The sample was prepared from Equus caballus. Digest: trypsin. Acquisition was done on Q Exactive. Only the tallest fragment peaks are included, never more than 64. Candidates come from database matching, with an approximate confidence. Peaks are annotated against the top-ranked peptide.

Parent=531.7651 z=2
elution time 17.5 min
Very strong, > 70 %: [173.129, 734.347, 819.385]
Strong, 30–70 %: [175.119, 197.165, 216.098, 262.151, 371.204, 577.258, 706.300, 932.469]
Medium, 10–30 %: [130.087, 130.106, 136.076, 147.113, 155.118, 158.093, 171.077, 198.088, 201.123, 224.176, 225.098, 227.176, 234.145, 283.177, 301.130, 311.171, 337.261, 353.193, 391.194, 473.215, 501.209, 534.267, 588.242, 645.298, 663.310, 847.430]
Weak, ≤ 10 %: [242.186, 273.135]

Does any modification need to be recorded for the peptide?
No, nothing to report.

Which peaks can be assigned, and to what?
ion	m/z
y1 +K	147.11
y2 +S	234.15
y3 +H	371.20
y4 +Y	534.27
y5 +E	663.31
y6 +A	734.35
y7 +L	847.43
b3 +GAS	216.10
y1-NH3	130.09
y3-H2O	353.19
y5-H2O	645.30
b3-H2O	198.09
b4-H2O	311.17
int. AEYH	501.21
Imm-Y	136.08

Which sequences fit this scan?
GASLAEYHSK 0.99

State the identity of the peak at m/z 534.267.
m/z 534.267 = y4; the last 4 residues (YHSK), charge 1+.

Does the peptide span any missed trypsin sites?
No.

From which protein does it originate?
Apolipoprotein A-I (APOA1, A0A9L0RR06), residues 194 to 203.